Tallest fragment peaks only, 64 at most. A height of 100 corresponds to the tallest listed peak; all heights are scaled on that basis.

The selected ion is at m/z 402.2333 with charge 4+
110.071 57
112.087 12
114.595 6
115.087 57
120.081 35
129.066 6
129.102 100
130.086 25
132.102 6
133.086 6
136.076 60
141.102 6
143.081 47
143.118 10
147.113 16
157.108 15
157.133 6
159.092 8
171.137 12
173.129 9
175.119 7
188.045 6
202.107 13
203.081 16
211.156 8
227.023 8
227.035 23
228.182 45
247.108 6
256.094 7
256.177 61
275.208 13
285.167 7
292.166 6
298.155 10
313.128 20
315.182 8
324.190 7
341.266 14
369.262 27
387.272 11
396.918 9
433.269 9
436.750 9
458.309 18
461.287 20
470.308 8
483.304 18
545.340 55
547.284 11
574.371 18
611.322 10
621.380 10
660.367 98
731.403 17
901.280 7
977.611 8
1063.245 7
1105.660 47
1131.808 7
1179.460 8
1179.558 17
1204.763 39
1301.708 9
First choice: RVINEEYKIWKK (confidence 99%)
Chemical formula: C75H120N20O19
Error: +0.1 ppm
Explained intensity: 38%
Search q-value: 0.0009
Observed mass: 1604.904 Da
Fragment assignments:
147.113 y1
275.208 y2
461.287 y3
574.371 y4
433.269 y6^2
256.177 b2
369.262 b3
483.304 b4
129.102 y1-H2O
130.086 y1-NH3
120.081 b2-NH3^2
228.182 a2
341.266 a3
112.087 imm. R-NH3
136.076 imm. Y
159.092 imm. W

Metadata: Sample species: Homo sapiens. The sample: material: lung tumor tissue; clinical group: non-small cell lung carcinoma; extract: MHC class I immunoprecipitation (W6/32), eluted peptides. Digestion protocol: none (no protease). Data were collected on orbitrap.